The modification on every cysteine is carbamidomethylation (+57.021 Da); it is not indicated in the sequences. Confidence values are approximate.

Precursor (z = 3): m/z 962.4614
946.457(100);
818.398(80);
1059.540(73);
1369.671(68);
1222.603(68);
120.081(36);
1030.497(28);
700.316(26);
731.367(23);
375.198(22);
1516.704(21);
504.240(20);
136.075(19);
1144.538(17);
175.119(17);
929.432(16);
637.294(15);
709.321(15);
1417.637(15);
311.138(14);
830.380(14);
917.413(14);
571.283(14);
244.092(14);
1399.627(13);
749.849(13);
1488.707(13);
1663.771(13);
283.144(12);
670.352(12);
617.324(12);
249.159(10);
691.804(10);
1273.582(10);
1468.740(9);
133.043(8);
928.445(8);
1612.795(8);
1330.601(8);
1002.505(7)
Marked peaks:
y8 946.46
y7 818.40
y9 1059.54
y11 1369.67
y10 1222.60
imm(F) 120.08
b9 1030.50
b13-H2O++ 700.32
y6 731.37
y3 375.20
b14 1516.70
y4 504.24
imm(Y) 136.08
b10 1144.54
y1 175.12
y8-NH3 929.43
b11++ 637.29
b13++ 709.32
b13 1417.64
int. FY 311.14
b7 830.38
b8 917.41
b5 571.28
int. NE 244.09
b13-H2O 1399.63
b14-H2O++ 749.85
a14 1488.71
b15 1663.77
int. FY-CO 283.14
b6 670.35
y5 617.32
b11 1273.58
y12 1468.74
imm(C(cam)) 133.04
y16++ 928.45
y14 1612.80
b12 1330.60
a9 1002.51
Peptide candidates:
#1 LREGDVCSLNEGSVFYIQSNLEAER (prob. 0.99)
Modifications: only the fixed ones; Chemical formula: C122H193N35O44S; Theoretical neutral mass: 2884.3661 Da; Matched intensity: 98%; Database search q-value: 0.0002; Species: Glycine max; Precursor neutral mass: 2884.362 Da; Order taken from the database: L1-D5, A23-E24

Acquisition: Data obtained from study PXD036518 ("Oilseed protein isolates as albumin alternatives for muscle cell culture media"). The sample: organism: Glycine max; material: soybean protein isolate; extract: alkaline extraction, acid precipitation, soluble at pH 7.2, ultrafiltration 3 kDa. Enzyme: trypsin. Instrument: Orbitrap Exploris 480; fragmentation: HCD.